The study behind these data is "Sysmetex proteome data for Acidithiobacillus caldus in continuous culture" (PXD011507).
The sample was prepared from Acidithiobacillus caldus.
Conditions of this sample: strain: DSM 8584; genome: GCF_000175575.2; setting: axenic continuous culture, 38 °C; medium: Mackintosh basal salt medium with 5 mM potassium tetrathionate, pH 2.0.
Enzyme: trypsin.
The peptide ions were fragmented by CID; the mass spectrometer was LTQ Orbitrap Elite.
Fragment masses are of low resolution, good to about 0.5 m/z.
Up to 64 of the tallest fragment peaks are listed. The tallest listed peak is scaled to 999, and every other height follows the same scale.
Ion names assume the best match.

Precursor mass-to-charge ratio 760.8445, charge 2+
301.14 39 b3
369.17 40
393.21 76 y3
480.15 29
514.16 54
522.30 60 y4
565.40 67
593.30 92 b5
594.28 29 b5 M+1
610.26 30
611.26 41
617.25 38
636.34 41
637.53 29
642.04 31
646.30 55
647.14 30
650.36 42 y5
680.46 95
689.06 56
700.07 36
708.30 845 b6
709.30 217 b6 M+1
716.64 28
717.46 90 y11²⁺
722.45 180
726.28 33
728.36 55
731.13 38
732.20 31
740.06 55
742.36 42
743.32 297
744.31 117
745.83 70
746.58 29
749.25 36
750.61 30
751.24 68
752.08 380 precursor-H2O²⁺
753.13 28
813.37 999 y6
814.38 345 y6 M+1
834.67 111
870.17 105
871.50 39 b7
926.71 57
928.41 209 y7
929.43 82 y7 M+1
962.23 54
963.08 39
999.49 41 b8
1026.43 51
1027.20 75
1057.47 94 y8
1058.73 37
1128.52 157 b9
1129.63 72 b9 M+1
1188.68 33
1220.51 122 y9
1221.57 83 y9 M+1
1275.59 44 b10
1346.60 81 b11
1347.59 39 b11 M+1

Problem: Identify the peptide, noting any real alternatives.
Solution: SGRYEDYQEFAR
Estimated confidence: very high